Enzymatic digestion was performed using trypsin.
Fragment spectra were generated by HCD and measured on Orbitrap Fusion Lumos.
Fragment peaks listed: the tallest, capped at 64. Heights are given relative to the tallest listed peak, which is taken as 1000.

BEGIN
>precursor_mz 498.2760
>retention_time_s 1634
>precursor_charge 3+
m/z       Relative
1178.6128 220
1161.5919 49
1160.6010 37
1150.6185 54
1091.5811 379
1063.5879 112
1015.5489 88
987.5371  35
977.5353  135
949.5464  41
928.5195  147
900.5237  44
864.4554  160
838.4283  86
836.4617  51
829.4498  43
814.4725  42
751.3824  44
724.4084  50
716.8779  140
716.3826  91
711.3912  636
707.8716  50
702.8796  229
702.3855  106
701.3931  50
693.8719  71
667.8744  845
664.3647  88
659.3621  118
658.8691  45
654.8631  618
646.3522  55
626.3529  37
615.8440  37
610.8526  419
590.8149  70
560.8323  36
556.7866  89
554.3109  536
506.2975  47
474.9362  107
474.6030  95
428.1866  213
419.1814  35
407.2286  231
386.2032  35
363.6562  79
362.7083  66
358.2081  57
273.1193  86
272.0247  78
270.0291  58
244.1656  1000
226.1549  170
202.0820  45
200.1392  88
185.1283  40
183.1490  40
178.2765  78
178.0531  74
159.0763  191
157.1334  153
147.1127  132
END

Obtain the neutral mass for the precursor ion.
By the relation M = (m/z − 1.00728) × 3, M is 1491.806 Da.

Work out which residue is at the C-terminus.
Lysine, written K.

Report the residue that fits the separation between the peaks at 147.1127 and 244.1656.
The interval measures 97.0529 and matches proline (P), residue mass 97.0528.

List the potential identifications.
ASNLLRSSGTVYPK 99%

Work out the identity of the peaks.
ion	m/z
y1	147.1127
b2	159.0763
internal SN	202.0820
y2-H2O	226.1549
y2	244.1656
b3	273.1193
a4	358.2081
b7-H2O 2+	362.7083
b4	386.2032
y3	407.2286
y4	506.2975
y10 2+	554.3109
y11 2+	610.8526
y6-H2O	646.3522
y12-H2O 2+	658.8691
y12-NH3 2+	659.3621
y6	664.3647
y12 2+	667.8744
y13-H2O 2+	702.3855
y13-NH3 2+	702.8796
y13 2+	711.3912
b7-H2O	724.4084
b8	829.4498
y8	838.4283

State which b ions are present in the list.
b2, b3, b4 and b8.

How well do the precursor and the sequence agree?
Error in ppm: +1.1 (calculated m/z 498.2755).